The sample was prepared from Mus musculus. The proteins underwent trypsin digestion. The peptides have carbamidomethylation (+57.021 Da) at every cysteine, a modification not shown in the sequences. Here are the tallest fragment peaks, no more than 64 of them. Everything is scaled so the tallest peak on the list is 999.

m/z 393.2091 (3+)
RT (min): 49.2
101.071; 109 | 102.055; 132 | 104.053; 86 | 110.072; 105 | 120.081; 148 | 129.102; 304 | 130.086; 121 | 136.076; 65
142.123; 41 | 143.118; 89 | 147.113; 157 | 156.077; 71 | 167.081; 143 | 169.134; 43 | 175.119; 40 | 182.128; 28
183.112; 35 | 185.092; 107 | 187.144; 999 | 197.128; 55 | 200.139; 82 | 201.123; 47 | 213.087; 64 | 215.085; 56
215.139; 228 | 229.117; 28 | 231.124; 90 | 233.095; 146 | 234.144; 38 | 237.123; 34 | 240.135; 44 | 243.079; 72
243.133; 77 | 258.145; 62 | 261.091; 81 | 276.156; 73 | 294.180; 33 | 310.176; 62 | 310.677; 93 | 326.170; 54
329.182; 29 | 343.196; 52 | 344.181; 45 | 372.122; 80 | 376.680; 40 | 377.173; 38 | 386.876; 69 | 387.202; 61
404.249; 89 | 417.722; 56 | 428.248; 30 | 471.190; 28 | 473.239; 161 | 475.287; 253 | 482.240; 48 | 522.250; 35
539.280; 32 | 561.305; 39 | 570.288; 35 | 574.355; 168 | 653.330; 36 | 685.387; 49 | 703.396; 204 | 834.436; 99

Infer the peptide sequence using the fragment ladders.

With m/z 393.2091 and charge 3+, the precursor has a neutral mass of 1176.605 Da.

y series (read from the C-terminus; start 19.018, water plus a proton):
y1 147.113: +128.095 = K
y2 276.156: +129.043 = E
y3 404.249: +128.093 = K
y4 475.287: +71.038 = A
y5 574.355: +99.068 = V
y6 703.396: +129.041 = E
y7 834.436: +131.040 = M
Final y -> MH+: 343.18 = a stretch of undetermined residues

Reading from the N-terminal end, the b series starts at a proton (1.007):
b2 215.139: +214.132 = tentatively L/I + T, order unknown
b3 344.181: +129.042 = E

Putting the steps together: [214.132]EMEVAKEK. This is not a full sequence.

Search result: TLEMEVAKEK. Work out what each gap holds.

214.132 Da is TL, whose residues add up to 214.132.
Total: 1176.606 Da calculated, 1176.605 Da from the precursor.

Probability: 0.99
Fragment assignments: 147.113 = y1+, 276.156 = y2+, 404.249 = y3+, 475.287 = y4+, 574.355 = y5+, 703.396 = y6+, 834.436 = y7+, 417.722 = y7++, 482.240 = y8++, 215.139 = b2+, 344.181 = b3+, 129.102 = y1-H2O+, 130.086 = y1-NH3+, 258.145 = y2-H2O+, 685.387 = y6-H2O+, 343.196 = y6-H2O++, 473.239 = y8-H2O++, 197.128 = b2-H2O+, 326.170 = b3-H2O+, 187.144 = a2+, 387.202 = parent-H2O+++, 200.139 = int AK, 201.123 = int EV-CO, 229.117 = int EV, 233.095 = int EM-CO, 243.079 = int EM-H2O, 243.133 = int LE, 261.091 = int EM, 329.182 = int AKE, 428.248 = int EVAK, 102.055 = E immonium, 104.053 = M immonium